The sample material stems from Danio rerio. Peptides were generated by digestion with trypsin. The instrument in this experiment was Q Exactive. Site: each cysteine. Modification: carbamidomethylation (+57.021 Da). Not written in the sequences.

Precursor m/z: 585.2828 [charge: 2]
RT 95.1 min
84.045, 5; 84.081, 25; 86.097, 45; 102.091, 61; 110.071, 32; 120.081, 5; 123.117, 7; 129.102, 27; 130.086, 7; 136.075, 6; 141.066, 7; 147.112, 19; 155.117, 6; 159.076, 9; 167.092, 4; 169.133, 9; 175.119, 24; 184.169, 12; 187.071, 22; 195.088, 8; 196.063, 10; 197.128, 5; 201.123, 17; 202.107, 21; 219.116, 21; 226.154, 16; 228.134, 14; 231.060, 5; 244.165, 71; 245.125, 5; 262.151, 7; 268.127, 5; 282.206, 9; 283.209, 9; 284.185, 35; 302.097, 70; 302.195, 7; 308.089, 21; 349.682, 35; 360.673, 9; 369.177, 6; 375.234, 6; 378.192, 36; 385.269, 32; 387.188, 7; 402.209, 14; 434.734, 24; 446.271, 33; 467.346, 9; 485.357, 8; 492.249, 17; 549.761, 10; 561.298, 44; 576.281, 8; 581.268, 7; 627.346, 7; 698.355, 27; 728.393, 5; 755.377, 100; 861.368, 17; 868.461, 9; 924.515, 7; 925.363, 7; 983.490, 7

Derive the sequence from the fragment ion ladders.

From precursor m/z 585.2828 and charge 2+, the neutral mass comes to 1168.551 Da.

y series, C-terminal residue first, counted from water plus a proton (19.018):
y1 175.119: +156.101 = R
y2 262.151: +87.032 = S
y3 375.234: +113.083 = L/I
y4 446.271: +71.037 = A
y5 561.298: +115.027 = D
y6 698.355: +137.057 = H
y7 755.377: +57.022 = G
y8 868.461: +113.084 = L/I
y9 983.490: +115.029 = D
Remaining mass between the last y ion and MH+: 186.07 = a gap consistent with W, or A + D, or E + G

b fragments, read from the N-terminus, starting with one proton (1.007):
b? 187.071: +186.064 = a gap consistent with W, or A + D, or E + G
b? 302.097: +115.026 = D

Partial sequence: <gap 186.064>DLGHDALSR. L is written for L/I.

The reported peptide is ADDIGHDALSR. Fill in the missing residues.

186.064 = AD (calculated 186.064)
Calculated mass 1168.547 Da; observed 1168.551 Da.

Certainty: 99%
Identified fragments:
755.377 → y7
302.097 → b3
86.097 → immonium L/I
561.298 → y5
378.192 → y7^2+
349.682 → y6^2+
446.271 → y4
110.071 → immonium H
698.355 → y6
175.119 → y1
434.734 → y8^2+
187.071 → b2
201.123 → LS internal
492.249 → y9^2+
549.761 → y10^2+
868.461 → y8
159.076 → a2
195.088 → GH internal
983.490 → y9
262.151 → y2
387.188 → DALS internal
375.234 → y3
245.125 → y2-NH3
231.060 → DD internal
167.092 → GH-CO internal